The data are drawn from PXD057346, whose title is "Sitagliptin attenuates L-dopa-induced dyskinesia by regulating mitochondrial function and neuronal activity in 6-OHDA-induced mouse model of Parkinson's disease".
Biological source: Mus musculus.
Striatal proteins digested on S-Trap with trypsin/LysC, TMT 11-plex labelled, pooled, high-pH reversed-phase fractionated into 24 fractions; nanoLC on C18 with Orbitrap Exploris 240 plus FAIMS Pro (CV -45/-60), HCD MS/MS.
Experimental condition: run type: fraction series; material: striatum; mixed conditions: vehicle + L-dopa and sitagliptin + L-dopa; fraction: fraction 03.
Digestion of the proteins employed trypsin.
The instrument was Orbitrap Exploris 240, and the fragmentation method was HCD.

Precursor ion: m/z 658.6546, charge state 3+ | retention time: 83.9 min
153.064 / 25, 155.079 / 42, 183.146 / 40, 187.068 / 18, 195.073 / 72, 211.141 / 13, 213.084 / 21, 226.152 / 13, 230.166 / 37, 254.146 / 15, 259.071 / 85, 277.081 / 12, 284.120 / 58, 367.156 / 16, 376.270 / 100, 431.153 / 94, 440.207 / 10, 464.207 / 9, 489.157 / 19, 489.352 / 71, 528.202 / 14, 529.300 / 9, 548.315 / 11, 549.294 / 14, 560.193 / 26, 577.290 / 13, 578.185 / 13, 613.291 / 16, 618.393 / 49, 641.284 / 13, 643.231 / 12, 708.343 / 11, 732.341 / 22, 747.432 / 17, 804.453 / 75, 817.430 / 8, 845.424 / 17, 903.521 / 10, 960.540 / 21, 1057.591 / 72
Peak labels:
155.079  internal PG
183.146  internal PL-CO
187.068  internal DA
211.141  internal PL
213.084  b2-CH4SO
230.166  cleaved tag
254.146  internal PGV
259.071  b2-H2O
277.081  b2
284.120  internal PDA
376.270  y1
431.153  internal M[+15.9949]PDA
440.207  internal PGVGE
489.157  b4
489.352  y2
528.202  internal PDAM[+15.9949]P
529.300  y8²⁺
560.193  b5
618.393  y3
641.284  internal PDAM[+15.9949]PL
643.231  b6-CH4SO
747.432  y4
804.453  y5
903.521  y6
960.540  y7
1057.591  y8
Candidate sequences:
#1 [+42.0106]-SM[+15.9949]PDAM[+15.9949]PLPGVGEELK[+229.1629] (confidence 99%)
Formula: C82[13C]4H141N18[15N]O29S2
Error: -13.6 ppm
Explained intensity: 79%
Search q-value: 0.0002
From protein: S-adenosylhomocysteine hydrolase-like protein 1 (Ahcyl1, Q80SW1)
Position in protein: 2-17
Protein's organism: Mus musculus